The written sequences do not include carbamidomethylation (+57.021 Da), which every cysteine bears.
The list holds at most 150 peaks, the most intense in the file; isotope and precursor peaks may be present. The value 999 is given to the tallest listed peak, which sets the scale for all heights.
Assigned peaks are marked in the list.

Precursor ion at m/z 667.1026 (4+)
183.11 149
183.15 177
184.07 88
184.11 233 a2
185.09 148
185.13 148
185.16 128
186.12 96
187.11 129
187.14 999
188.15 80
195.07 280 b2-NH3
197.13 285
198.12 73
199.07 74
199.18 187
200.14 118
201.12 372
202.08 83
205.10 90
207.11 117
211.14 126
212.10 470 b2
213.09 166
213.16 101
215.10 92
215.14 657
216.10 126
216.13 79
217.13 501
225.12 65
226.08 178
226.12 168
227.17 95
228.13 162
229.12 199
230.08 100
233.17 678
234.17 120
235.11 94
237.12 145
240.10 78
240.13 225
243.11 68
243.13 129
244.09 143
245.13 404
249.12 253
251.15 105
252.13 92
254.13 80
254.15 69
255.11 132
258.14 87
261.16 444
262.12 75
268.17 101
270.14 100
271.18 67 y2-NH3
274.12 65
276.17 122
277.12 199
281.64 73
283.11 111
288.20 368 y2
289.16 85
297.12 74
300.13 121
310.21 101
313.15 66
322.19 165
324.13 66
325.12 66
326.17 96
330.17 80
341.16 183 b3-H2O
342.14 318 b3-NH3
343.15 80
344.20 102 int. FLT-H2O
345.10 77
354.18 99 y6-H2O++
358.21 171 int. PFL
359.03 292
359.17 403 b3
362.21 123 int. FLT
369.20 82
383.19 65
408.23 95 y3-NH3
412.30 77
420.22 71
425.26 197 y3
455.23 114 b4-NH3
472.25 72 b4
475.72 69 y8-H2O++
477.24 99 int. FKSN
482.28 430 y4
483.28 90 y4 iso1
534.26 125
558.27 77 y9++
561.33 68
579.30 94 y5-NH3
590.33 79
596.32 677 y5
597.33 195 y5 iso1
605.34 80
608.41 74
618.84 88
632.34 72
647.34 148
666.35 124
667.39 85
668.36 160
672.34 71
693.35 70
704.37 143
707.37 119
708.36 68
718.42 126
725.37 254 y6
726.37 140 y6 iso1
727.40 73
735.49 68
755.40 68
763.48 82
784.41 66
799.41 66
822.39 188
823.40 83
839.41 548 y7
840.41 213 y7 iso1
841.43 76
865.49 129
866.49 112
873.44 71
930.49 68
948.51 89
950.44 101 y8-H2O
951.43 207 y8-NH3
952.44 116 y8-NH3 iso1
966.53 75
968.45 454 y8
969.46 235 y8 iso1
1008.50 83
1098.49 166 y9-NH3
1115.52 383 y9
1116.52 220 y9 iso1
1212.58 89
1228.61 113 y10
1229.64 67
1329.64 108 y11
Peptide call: NPFLFKSNKFLTLFENENGHIR
Certainty: confident, 99%
Elemental formula: C124H185N33O33; Error: +0.0 ppm; Intensity explained: 35%; Backbone bonds with an ion: 13 of 21; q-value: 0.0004

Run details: Protease used: trypsin. Tandem mass spectra were obtained by HCD.